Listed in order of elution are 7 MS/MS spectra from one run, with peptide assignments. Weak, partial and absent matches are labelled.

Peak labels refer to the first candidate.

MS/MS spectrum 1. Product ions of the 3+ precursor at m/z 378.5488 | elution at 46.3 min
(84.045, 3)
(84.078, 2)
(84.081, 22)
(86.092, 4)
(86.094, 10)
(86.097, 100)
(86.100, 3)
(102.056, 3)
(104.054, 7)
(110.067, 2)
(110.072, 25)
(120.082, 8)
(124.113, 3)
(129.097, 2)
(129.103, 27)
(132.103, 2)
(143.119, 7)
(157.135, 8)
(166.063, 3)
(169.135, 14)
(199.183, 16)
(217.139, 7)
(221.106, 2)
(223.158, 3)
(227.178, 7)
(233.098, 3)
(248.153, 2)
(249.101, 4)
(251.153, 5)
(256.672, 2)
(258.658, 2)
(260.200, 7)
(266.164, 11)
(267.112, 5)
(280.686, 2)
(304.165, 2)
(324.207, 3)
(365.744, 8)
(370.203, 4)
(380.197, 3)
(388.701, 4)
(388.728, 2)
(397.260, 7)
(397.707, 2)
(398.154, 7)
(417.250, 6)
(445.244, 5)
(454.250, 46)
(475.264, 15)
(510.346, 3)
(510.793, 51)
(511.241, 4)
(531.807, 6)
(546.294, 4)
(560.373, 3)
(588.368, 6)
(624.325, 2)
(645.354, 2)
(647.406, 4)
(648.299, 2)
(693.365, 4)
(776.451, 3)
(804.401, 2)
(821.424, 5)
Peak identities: 84.045 E-H2O immonium; 84.081 K-NH3 immonium; 86.097 L/I immonium; 102.056 E immonium; 120.082 F immonium; 132.103 y(1); 157.135 a(2); 417.250 y(3); 475.264 y(7)++; 531.807 y(8)++; 546.294 y(4); 693.365 y(5); 804.401 y(6)-NH3; 821.424 y(6)
Best match: ALKQFEERL - almost certain
PTMs: none; Organism: Homo sapiens; Neutral mass: 1132.625 Da
Probable co-eluting peptide: ILMEHIHKL (3+, m/z 378.55): 227.178 b(2); 260.200 y(2); 397.260 y(3); 510.346 y(4); 624.325 b(5); 647.406 y(5); 776.451 y(6)

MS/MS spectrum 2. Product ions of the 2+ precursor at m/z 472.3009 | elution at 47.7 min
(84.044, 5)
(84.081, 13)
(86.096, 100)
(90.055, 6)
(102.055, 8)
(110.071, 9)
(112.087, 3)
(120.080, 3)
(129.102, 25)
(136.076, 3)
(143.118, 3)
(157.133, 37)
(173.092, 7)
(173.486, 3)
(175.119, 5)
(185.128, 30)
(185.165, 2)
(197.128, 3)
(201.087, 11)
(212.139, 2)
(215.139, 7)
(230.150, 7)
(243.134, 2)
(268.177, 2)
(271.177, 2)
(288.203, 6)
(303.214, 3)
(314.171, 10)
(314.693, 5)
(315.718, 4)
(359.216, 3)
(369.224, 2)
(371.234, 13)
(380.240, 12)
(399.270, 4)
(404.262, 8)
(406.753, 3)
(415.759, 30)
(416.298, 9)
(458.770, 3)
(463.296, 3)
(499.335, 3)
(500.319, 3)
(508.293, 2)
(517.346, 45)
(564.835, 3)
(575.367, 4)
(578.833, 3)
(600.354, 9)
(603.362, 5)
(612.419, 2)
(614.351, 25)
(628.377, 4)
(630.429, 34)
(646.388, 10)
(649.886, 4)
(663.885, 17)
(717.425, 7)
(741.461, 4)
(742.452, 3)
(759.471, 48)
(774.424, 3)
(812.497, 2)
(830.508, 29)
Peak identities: 84.044 E-H2O immonium; 84.081 K-NH3 immonium; 86.096 L/I immonium; 102.055 E immonium; 112.087 R-NH3 immonium; 157.133 a(2); 173.092 internal AE-CO; 185.128 b(2); 197.128 internal LT-H2O; 201.087 internal AE; 212.139 internal TK-H2O; 215.139 internal LT; 230.150 internal TK; 243.134 internal EL; 271.177 y(2)-NH3; 288.203 y(2); 314.171 b(3); 315.718 y(5)++; 371.234 y(6)-H2O++; 380.240 y(6)++; 399.270 y(3)-NH3; 406.753 b(7)++; 415.759 y(7)++; 416.298 y(3); 463.296 precursor-H2O++; 499.335 y(4)-H2O; 500.319 y(4)-NH3; 517.346 y(4); 612.419 y(5)-H2O; 630.429 y(5); 741.461 y(6)-H2O; 742.452 y(6)-NH3; 759.471 y(6); 812.497 b(7); 830.508 y(7)
Best match: LAELTKRL - almost certain
PTMs: none; Organism: Homo sapiens; Neutral mass: 942.587 Da

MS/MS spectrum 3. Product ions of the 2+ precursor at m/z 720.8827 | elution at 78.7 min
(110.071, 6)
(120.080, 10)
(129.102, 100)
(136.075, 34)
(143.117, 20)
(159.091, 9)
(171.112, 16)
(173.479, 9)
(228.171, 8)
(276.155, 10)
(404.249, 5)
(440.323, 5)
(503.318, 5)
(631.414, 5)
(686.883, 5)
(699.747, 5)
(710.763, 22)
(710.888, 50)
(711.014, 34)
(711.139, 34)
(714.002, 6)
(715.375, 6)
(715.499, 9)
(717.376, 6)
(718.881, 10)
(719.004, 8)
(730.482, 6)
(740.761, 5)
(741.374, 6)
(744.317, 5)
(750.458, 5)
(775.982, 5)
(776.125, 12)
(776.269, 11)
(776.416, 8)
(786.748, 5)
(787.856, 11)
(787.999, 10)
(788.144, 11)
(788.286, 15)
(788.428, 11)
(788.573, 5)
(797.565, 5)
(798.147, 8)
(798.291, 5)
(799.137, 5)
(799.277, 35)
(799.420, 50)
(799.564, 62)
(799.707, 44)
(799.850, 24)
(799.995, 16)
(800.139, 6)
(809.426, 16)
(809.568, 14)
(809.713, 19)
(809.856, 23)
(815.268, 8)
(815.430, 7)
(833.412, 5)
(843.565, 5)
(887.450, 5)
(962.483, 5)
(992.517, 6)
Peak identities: none
Best match: unknown
Neutral mass: 1439.751 Da

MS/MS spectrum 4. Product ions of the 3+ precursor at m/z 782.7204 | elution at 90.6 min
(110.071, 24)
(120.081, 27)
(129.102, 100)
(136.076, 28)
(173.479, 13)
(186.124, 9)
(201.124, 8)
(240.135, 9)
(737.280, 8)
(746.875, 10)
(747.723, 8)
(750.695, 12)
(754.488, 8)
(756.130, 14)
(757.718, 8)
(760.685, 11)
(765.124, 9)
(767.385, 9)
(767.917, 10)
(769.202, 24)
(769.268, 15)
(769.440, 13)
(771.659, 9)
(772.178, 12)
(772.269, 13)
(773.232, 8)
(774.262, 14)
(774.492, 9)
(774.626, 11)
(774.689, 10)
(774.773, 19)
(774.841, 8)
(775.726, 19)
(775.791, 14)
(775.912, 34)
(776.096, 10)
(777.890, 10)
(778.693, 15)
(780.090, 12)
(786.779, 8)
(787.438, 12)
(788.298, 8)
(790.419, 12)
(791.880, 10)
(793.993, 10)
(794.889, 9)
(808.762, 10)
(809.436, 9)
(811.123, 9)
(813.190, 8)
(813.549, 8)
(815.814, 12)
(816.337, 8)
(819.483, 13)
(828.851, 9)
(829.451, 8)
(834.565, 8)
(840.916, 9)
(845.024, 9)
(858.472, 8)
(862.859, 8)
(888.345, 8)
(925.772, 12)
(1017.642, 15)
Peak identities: none
Best match: none found
Neutral mass: 2345.139 Da

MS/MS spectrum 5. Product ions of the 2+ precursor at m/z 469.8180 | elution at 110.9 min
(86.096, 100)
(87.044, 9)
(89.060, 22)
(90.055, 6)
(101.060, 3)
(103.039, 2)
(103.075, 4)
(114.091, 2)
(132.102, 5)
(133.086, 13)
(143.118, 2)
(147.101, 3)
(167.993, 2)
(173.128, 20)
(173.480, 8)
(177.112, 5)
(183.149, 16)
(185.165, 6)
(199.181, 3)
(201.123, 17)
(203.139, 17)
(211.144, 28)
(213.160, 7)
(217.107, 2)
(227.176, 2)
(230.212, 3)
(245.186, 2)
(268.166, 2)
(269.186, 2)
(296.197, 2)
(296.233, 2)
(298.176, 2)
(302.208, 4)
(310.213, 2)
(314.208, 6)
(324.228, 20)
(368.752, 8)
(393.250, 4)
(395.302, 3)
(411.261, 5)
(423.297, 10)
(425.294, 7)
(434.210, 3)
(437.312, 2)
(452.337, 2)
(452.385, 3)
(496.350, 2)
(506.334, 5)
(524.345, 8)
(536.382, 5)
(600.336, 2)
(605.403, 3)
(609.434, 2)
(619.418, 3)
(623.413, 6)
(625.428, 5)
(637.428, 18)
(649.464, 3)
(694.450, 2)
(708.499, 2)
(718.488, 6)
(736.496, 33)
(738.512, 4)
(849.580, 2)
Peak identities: 86.096 L/I immonium; 90.055 y(1); 173.128 a(2); 183.149 internal LP-CO; 185.165 internal IV-CO; 199.181 internal LL-CO; 201.123 b(2); 203.139 y(2); 211.144 internal LP; 213.160 internal IV; 227.176 internal LL; 296.197 b(3)-H2O; 302.208 y(3); 314.208 b(3); 324.228 internal LLP; 393.250 b(4)-H2O; 411.261 b(4); 423.297 internal PLIV; 437.312 internal LLPL; 496.350 a(5); 506.334 b(5)-H2O; 524.345 b(5); 536.382 internal PLIVI; 609.434 a(6); 619.418 b(6)-H2O; 625.428 y(6); 637.428 b(6); 708.499 a(7); 718.488 b(7)-H2O; 736.496 b(7); 738.512 y(7); 849.580 b(8)
Best match: SLLPLIVIA - highly likely
PTMs: none; Neutral mass: 937.621 Da

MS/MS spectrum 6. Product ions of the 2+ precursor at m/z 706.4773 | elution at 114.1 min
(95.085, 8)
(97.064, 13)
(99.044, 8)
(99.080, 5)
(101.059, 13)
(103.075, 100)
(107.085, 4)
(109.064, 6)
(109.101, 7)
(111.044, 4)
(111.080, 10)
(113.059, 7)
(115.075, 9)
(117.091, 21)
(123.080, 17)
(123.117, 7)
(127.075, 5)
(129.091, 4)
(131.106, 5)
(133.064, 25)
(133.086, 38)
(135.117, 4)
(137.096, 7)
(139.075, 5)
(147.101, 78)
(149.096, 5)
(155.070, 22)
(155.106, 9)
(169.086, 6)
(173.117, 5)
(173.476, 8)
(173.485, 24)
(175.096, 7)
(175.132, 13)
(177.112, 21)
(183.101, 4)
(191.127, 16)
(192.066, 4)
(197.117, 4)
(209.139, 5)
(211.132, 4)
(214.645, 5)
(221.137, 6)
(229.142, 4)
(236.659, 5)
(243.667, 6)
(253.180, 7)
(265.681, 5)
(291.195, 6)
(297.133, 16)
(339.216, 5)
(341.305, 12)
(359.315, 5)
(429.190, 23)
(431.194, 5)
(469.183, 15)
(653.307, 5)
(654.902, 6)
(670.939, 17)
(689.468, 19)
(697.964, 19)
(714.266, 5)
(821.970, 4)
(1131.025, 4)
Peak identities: none
Best match: no confident match
Neutral mass: 1410.940 Da

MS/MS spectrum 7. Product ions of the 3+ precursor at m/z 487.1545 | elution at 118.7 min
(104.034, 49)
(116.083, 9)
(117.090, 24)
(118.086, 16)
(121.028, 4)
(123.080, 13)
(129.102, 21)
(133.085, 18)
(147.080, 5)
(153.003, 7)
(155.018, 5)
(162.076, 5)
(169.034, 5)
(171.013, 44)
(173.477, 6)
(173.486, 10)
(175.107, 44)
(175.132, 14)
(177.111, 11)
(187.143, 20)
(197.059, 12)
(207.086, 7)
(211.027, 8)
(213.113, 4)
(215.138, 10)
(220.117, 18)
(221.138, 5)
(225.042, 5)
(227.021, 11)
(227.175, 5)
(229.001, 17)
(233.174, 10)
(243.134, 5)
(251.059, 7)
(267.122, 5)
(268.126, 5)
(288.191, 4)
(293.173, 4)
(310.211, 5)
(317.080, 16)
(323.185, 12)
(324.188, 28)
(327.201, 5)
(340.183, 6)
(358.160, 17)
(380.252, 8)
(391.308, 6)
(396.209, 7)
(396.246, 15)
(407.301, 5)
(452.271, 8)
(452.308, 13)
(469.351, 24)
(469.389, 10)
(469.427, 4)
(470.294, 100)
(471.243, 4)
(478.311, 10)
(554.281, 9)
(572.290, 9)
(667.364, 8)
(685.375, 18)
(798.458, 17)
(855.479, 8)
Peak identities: none
Best match: none found
Neutral mass: 1458.442 Da
Part of the spectrum fits: TLIEDILGV (2+, m/z 486.79): 118.086 y(1); 175.107 y(2); 215.138 b(2); 288.191 y(3); 572.290 b(5); 685.375 b(6); 798.458 b(7); 855.479 b(8)

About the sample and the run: Origin (species): Homo sapiens. Sample conditions: run type: fraction series; strain: SK-N-MC expressing HLA-A*02:01; material: cells; health: Ewing sarcoma; treatment: interferon gamma; dose: 100 IU/mL; time: 24 h; extract: HLA class I peptides (bb7.2 immunoprecipitation); fraction: 10. Undigested sample; no protease applied. Fragmentation was carried out by HCD, with Orbitrap Fusion as the instrument.